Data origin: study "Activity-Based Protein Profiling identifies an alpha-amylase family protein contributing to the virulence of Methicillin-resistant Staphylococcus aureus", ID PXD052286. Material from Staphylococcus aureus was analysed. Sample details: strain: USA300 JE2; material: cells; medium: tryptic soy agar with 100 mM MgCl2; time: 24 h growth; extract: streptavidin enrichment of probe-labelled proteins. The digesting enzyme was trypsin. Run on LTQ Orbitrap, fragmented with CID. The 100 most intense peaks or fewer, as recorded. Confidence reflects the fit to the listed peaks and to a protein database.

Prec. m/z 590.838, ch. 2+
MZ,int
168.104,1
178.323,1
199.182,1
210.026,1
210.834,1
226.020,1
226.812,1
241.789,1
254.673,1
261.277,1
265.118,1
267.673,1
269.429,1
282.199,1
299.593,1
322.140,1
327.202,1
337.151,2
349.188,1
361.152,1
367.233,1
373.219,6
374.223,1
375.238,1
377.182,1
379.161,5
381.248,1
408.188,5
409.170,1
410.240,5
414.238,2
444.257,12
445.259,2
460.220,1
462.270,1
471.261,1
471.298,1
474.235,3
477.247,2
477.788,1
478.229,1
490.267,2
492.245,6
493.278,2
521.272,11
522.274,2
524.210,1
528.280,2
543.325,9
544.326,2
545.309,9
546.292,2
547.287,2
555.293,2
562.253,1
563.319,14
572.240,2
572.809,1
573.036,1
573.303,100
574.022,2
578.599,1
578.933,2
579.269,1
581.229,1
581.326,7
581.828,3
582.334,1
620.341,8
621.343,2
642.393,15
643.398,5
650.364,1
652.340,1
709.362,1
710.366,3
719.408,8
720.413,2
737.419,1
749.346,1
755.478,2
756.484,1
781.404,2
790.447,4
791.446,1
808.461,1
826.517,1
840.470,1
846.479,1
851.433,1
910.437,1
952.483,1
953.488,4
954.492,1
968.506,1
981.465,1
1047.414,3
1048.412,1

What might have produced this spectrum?
EPQAIVVAPTR (secure)

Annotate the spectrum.
337.151: b3-H2O
367.233: int VVAP
373.219: y3
374.223: y3 isotope
408.188: b4-H2O
409.170: b4-NH3
410.240: int PQAI
444.257: y4
445.259: y4 isotope
477.788: y9^2
521.272: b5-H2O
522.274: b5-H2O isotope
543.325: y5
544.326: y5 isotope
620.341: b6-H2O
621.343: b6-H2O isotope
642.393: y6
643.398: y6 isotope
719.408: b7-H2O
720.413: b7-H2O isotope
737.419: b7
755.478: y7
756.484: y7 isotope
790.447: b8-H2O
791.446: b8-H2O isotope
808.461: b8
826.517: y8

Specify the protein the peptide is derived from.
DEAD-box ATP-dependent RNA helicase CshB (cshB, A0A6G4Q2H8), residues 72 to 82 (other genes whose proteins hold it: 2).

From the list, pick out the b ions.
b7 and b8.